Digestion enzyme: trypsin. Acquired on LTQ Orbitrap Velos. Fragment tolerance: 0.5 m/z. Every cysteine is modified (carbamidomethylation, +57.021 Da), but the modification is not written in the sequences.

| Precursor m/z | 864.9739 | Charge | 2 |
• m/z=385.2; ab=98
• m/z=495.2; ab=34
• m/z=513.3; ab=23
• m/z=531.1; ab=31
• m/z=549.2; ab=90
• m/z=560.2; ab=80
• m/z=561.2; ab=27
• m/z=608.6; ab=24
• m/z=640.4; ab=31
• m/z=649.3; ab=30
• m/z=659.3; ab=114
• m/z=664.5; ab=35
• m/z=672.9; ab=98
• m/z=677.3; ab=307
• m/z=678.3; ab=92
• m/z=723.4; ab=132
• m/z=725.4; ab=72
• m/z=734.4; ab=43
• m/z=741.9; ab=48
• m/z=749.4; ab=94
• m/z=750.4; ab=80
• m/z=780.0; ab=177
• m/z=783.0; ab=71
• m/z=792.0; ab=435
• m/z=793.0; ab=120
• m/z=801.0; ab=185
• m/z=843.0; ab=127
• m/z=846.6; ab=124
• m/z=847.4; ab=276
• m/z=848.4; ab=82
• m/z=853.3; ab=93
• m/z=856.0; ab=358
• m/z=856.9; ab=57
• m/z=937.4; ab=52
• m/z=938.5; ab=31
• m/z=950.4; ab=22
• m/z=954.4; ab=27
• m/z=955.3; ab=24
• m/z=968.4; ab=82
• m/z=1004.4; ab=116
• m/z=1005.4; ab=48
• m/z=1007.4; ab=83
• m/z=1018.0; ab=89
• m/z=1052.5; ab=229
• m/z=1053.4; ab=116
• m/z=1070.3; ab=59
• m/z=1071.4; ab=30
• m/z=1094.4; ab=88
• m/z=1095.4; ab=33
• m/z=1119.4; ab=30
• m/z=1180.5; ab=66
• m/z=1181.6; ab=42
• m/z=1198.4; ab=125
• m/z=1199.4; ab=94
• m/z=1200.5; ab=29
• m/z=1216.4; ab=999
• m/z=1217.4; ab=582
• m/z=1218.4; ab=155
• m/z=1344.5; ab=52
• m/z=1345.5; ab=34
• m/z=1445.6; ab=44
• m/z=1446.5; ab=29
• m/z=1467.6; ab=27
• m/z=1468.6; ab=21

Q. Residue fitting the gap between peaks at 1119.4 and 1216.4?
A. Observed difference: 97.0. Matching residue: proline (P). Residue mass: 97.1.

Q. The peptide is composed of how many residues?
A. Number of residues: 16.

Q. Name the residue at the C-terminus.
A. Lysine, K.

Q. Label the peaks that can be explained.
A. 549.2 is y5 | 677.3 is y6 | 1004.4 is y9 | 1119.4 is y10 | 560.2 is y10++ | 1216.4 is y11 | 608.6 is y11++ | 1344.5 is y12 | 672.9 is y12++ | 1445.6 is y13 | 723.4 is y13++ | 780.0 is y14++ | 385.2 is b4 | 513.3 is b5 | 725.4 is b7 | 937.4 is b9 | 1052.5 is b10 | 1180.5 is b11 | 1467.6 is b14 | 531.1 is y5-H2O | 659.3 is y6-H2O | 1198.4 is y11-H2O | 495.2 is b5-H2O | 792.0 is y7 or b15++ | 856.0 is prec-H2O++ | 678.3 is y6 13C | 938.5 is b9 13C | 1005.4 is y9 13C | 1053.4 is b10 13C | 1181.6 is b11 13C | 1199.4 is y11-H2O 13C | 1217.4 is y11 13C | 1345.5 is y12 13C | 1446.5 is y13 13C | 1468.6 is b14 13C

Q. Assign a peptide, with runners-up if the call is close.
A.
* GILTKPDLVDKGTEDK | very high